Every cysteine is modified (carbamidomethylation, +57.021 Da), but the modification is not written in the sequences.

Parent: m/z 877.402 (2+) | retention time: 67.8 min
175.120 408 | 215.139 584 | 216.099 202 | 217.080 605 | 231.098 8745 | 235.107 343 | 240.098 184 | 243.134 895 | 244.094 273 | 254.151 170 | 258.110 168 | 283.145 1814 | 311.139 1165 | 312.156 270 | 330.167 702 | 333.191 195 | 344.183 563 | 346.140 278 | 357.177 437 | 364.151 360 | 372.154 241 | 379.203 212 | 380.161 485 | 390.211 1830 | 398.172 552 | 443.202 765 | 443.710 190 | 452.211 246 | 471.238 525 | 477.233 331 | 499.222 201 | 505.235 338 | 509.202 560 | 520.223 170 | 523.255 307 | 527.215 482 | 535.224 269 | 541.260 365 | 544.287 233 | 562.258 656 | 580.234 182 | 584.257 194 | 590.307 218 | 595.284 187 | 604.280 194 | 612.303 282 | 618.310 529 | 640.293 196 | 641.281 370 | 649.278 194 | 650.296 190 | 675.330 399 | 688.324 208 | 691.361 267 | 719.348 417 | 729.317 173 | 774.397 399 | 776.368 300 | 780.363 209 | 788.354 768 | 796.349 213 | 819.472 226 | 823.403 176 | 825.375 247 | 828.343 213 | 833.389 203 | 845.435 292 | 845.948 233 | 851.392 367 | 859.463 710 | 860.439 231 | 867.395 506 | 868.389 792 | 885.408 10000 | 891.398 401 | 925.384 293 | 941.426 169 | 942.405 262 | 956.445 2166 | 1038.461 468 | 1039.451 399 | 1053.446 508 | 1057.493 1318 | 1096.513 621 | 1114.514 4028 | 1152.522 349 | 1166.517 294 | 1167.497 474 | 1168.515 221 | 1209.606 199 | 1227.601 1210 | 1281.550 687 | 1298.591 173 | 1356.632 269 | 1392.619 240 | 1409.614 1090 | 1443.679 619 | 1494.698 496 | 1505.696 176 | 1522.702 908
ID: YFSELGTAPPEGN(deam)GASR 0.99
Mods: deamidation on N13
Elemental formula: C76H112N20O28
Theoretical neutral mass: 1752.7955 Da
Backbone bonds with an ion: 13 of 16
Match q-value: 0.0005
Observed mass: 1752.789 Da
Fragment ions:
| m/z | ion |
|---|---|
| 885.408 | y9 |
| 1114.514 | y12 |
| 956.445 | y10 |
| 390.211 | y4 |
| 283.145 | a2 |
| 1057.493 | y11 |
| 1227.601 | y13 |
| 311.139 | b2 |
| 243.134 | int EL |
| 788.354 | y8 |
| 330.167 | int SEL |
| 562.258 | y6 |
| 1096.513 | y12-H2O |
| 1443.679 | y15 |
| 217.080 | int SE |
| 215.139 | int EL-CO |
| 509.202 | b4-H2O |
| 398.172 | b3 |
| 867.395 | y9-H2O |
| 380.161 | b3-H2O |
| 527.215 | b4 |
| 175.120 | y1 |
| 851.392 | b8-H2O |
| 364.151 | int FSE |
| 235.107 | int FS |
| 505.235 | y5 |
| 477.233 | int FSEL |
| 612.303 | a5 |
| 346.140 | int FSE-H2O |
| 244.094 | int N(deam)GA |
| 312.156 | int SEL-H2O |
| 1356.632 | y14 |
| 780.363 | b7-H2O |
| 216.099 | int GAS |
| 499.222 | a4 |
| 640.293 | b5 |
| 333.191 | y3 |

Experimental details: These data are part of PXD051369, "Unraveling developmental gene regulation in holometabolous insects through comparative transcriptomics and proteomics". The specimen is from Bombyx mori. Conditions of this sample: material: whole animal; time: egg, freshly laid (white); stage: egg. The digesting enzyme was trypsin. Mass spectrometer: Orbitrap Exploris 480. Fragmentation method: HCD.